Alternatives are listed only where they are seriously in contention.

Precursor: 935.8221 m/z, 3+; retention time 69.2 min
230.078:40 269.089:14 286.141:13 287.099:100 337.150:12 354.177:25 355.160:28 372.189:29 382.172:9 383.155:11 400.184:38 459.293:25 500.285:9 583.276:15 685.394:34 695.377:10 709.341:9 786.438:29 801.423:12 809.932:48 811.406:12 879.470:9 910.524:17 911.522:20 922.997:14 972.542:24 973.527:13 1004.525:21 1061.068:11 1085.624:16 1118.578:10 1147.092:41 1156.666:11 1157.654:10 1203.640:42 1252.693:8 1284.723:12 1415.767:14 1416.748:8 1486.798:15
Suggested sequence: DNGIIGDIYSTGLAMQALSVTPEPSKK
Assignment confidence: high, 99%
Molecular formula: C122H201N31O42S; Explained intensity: 70%; Bond coverage: 18 of 26; Precursor neutral mass: 2804.444 Da
Annotated peaks:
230.078 → b2
269.089 → b3-H2O
286.141 → internal IGD
287.099 → b3
372.189 → a4
382.172 → b4-H2O
383.155 → b4-NH3
400.184 → b4
459.293 → y4
685.394 → y6
786.438 → y7
879.470 → y17++
922.997 → y18++
972.542 → y9
1004.525 → y19++
1061.068 → y20++
1085.624 → y10
1118.578 → y21++
1147.092 → y22++
1156.666 → y11
1203.640 → y23++
1284.723 → y12
1415.767 → y13
1486.798 → y14

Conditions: The sample was sourced from Homo sapiens. Protein digestion was performed with trypsin. Frag. method: HCD.